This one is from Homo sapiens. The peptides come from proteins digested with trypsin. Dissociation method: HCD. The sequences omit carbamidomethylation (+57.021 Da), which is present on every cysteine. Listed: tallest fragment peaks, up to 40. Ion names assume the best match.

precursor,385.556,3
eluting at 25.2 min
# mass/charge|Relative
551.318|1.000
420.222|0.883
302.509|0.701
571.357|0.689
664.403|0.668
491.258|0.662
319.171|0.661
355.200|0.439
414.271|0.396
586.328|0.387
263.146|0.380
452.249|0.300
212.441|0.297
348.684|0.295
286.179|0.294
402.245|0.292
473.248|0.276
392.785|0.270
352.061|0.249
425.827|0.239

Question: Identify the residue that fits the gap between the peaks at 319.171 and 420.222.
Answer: The observed gap, 101.051, agrees with the residue mass of threonine (T), 101.048.

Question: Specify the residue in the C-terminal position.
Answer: R, arginine.

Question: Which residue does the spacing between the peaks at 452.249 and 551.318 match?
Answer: Spacing 99.069 -> valine (V), residue mass 99.068.

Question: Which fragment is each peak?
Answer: y3 = 319.171 | y4 = 420.222 | y5 = 491.258 | b3 = 355.200 | b4 = 452.249 | b5 = 551.318 | b6 = 664.403 | y5-H2O = 473.248 | y6-H2O = 586.328 | internal LAT = 286.179

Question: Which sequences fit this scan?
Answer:
1. KPEPVLATGSR (confident, 99%)